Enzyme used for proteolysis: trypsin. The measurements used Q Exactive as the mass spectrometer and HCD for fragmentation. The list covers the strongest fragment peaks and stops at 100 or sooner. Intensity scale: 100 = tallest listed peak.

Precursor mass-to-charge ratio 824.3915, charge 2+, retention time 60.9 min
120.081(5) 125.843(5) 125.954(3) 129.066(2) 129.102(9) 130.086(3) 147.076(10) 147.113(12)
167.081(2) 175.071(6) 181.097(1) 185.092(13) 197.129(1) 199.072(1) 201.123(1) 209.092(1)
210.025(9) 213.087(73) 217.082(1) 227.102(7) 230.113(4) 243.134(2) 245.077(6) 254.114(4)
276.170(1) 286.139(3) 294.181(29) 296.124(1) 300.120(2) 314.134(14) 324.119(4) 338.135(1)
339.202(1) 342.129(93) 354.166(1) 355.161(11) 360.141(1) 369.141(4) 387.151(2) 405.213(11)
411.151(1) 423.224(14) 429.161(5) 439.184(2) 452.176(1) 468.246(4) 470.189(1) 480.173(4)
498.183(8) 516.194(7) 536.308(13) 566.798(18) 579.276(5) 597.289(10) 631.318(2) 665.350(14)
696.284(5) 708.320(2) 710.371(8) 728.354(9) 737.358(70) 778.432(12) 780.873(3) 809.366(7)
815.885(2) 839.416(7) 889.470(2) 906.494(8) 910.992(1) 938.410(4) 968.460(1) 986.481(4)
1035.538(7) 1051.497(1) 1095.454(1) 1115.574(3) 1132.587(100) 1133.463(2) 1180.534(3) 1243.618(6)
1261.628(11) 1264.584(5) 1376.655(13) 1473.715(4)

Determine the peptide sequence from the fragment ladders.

Precursor m/z = 824.3915, charge = 2+, neutral mass = 1646.768 Da.

y ions, from the C-terminus, starting at water plus a proton (19.018):
y1 147.113: +128.095 = K
y2 294.181: +147.068 = F
y3 423.224: +129.043 = E
y4 536.308: +113.084 = L/I
y5 665.350: +129.042 = E
y6 778.432: +113.082 = L/I
y7 906.494: +128.062 = Q
y8 1035.538: +129.044 = E
y9 1132.587: +97.049 = P
y10 1261.628: +129.041 = E
y11 1376.655: +115.027 = D
y12 1473.715: +97.060 = P
What is left from the last y ion to MH+: 174.06 = a gap consistent with S + S

Reading the b ions from the N-terminus, with a proton (1.007) as the start:
b2 175.071: +174.064 = a gap consistent with S + S
b4 387.151: +212.080 = a gap, perhaps D + P
b5 516.194: +129.043 = E

The steps fix [174.064 Da]PDEPEQLELEFK, where a mass stands for residues that they leave open. I and L are not distinguished.

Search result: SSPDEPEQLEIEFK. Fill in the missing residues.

174.064: SS, 174.064 by calculation
Calculated mass 1646.768 Da; observed 1646.768 Da.

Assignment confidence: secure, 99%
Interpreted peaks:
m/z 1132.587: y9+
m/z 342.129: PDE internal
m/z 213.087: PD internal
m/z 737.358: y12++
m/z 294.181: y2+
m/z 566.798: y9++
m/z 423.224: y3+
m/z 665.350: y5+
m/z 536.308: y4+
m/z 185.092: SP internal
m/z 1376.655: y11+
m/z 778.432: y6+
m/z 147.113: y1+
m/z 355.161: PEQ internal
m/z 405.213: y3-H2O+
m/z 1261.628: y10+
m/z 147.076: a2+
m/z 597.289: PEQLE internal
m/z 129.102: y1-H2O+
m/z 728.354: y12-H2O++
m/z 906.494: y7+
m/z 498.183: b5-H2O+
m/z 710.371: PEQLEI internal
m/z 1035.538: y8+
m/z 516.194: b5+
m/z 227.102: EP internal
m/z 1243.618: y10-H2O+
m/z 175.071: b2+
m/z 245.077: DE internal
m/z 696.284: PDEPEQ internal
m/z 120.081: imm. F
m/z 429.161: SPDE internal
m/z 468.246: PEQL internal
m/z 324.119: PDE-H2O internal
m/z 254.114: b3-H2O+
m/z 1473.715: y12+
m/z 369.141: b4-H2O+
m/z 130.086: y1-NH3+
m/z 780.873: y13++
m/z 243.134: LE internal
m/z 387.151: b4+
m/z 300.120: SPD internal
m/z 889.470: y7-NH3+
m/z 631.318: y10++
m/z 815.885: parent-NH3++
m/z 439.184: PDEP internal
m/z 167.081: SP-H2O internal
m/z 209.092: EP-H2O internal
m/z 217.082: DE-CO internal
m/z 276.170: y2-H2O+
m/z 1095.454: b10-NH3+